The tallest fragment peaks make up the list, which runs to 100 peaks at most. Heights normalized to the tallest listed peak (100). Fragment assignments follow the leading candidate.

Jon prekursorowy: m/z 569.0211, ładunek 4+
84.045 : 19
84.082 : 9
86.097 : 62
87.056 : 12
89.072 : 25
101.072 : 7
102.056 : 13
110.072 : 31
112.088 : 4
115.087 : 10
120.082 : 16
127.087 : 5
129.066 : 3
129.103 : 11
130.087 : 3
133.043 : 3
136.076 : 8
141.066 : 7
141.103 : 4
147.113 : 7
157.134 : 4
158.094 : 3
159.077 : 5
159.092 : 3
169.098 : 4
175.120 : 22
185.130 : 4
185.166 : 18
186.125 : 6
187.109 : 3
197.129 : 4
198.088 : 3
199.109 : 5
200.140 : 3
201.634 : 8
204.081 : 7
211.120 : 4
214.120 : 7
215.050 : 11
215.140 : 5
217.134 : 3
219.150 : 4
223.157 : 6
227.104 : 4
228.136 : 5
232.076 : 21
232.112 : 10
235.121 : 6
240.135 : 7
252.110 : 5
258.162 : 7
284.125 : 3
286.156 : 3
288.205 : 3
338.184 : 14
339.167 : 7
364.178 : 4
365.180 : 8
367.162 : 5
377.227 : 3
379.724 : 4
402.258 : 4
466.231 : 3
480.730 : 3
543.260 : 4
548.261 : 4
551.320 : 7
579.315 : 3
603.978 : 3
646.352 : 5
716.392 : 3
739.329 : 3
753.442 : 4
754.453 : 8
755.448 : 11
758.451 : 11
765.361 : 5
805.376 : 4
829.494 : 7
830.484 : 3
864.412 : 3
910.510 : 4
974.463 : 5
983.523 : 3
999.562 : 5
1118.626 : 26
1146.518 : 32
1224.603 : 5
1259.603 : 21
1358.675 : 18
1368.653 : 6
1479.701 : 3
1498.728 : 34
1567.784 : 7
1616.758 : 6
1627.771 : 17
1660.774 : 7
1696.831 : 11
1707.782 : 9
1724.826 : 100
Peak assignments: [(175.12, "y1 +R"), (402.26, "y3 +AR"), (201.63, "y3++"), (480.73, "y8++"), (1146.52, "y10 +GE"), (1259.60, "y11 +I"), (1358.68, "y12 +V"), (232.08, "b2 +AC[Carbamidomethyl]"), (1498.73, "b14"), (1627.77, "b15 +E"), (158.09, "y1-NH3"), (765.36, "y13-NH3++"), (204.08, "a2"), (284.13, "int PEG"), (84.05, "E-H2O immonium"), (86.10, "L/I immonium"), (87.06, "N immonium"), (102.06, "E immonium"), (112.09, "R-NH3 immonium"), (133.04, "C(cam) immonium")]
Candidates:
- AC[Carbamidomethyl]VIPEGM[Carbamidomethyl]VIGENAEEDARR	30%
- something unlisted	70%
Neutral mass: 2272.055 Da

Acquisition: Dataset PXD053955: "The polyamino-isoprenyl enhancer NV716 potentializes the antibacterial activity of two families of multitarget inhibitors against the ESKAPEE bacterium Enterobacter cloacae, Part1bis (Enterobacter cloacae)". Sample source (organism): Enterobacter cloacae. Conditions of this sample: strain: ATCC 23355; material: cell lysate; extract: streptavidin enrichment of click-labelled proteins. Digest: trypsin. Mass spectrometer used: Q Exactive Plus. Charge deconvolution was applied to those fragments whose charge was readable.